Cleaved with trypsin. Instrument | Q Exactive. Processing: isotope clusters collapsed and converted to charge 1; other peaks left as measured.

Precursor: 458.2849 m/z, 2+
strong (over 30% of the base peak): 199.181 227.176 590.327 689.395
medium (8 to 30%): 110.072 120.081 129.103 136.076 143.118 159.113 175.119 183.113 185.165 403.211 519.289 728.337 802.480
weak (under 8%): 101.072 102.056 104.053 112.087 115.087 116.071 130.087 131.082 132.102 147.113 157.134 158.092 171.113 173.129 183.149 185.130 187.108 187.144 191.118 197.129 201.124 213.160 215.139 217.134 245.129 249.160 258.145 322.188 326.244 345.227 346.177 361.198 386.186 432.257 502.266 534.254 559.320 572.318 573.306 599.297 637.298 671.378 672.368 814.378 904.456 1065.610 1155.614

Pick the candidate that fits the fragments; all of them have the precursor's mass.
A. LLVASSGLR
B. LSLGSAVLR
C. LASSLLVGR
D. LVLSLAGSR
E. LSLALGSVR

Candidate A, LLVASSGLR. b and y ions matched: 9 for A, 3 for B, 3 for C, 5 for D and 3 for E.

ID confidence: 0.99
Fragment ions: [(689.40, "y7"), (590.33, "y6"), (199.18, "a2"), (227.18, "b2"), (519.29, "y5"), (175.12, "y1"), (143.12, "internal VA-CO"), (802.48, "y8"), (185.17, "internal LV-CO"), (171.11, "internal VA"), (432.26, "y4"), (213.16, "internal LV"), (326.24, "b3"), (258.15, "internal VAS"), (671.38, "y7-H2O"), (158.09, "y1-NH3"), (672.37, "y7-NH3"), (572.32, "y6-H2O"), (573.31, "y6-NH3"), (345.23, "y3"), (502.27, "y5-NH3"), (112.09, "Imm-R-NH3")]